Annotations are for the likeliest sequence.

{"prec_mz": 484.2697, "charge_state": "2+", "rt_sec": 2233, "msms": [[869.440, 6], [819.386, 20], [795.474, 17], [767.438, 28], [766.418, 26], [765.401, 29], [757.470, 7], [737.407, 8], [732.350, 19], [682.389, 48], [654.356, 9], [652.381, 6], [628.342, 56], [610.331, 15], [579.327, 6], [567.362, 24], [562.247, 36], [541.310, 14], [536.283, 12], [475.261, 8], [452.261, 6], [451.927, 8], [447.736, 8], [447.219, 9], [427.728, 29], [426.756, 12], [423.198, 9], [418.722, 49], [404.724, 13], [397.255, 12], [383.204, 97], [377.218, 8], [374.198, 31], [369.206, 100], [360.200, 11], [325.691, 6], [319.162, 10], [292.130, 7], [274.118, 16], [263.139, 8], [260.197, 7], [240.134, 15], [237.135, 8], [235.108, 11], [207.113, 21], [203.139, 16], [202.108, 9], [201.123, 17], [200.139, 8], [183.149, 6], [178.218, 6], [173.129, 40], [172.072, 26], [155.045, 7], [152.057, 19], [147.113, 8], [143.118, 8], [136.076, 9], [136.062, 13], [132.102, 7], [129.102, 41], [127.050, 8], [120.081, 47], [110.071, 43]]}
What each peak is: y1 +I = 132.102 | y2 +A = 203.139 | y8++ = 426.756 | b5 = 541.310 | b6 +S = 628.342 | b7 +H = 765.401 | b7++ = 383.204 | b8++ +A = 418.722 | b2-H2O = 155.045 | b6-H2O = 610.331 | b7-H2O++ = 374.198 | a7 = 737.407 | precursor-H2O++ = 475.261 | imm. H = 110.071
Potential peptides:
#1 DGRVISHAI	very high
Backbone bonds with an ion: 5 of 8 | From protein: Carbamoyl-phosphate synthase [ammonia], mitochondrial (CPS1, P31327) | Protein's organism: Homo sapiens

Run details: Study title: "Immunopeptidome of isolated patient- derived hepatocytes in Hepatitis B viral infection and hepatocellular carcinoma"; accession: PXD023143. The sample was prepared from Homo sapiens. HLA-I immunoprecipitation from isolated hepatocytes; peptides eluted with 0.15% TFA, 10 kDa filtered, C18/HLB desalted; nanoLC (50 cm C18, 2 h gradient) on Orbitrap Fusion Lumos, positive mode, DDA with HCD fragmentation. Sample conditions: extract: HLA-I bound peptides (immunoprecipitation). No digest: the peptides were measured without adding a protease. Instrument and fragmentation method: Orbitrap Fusion Lumos, HCD.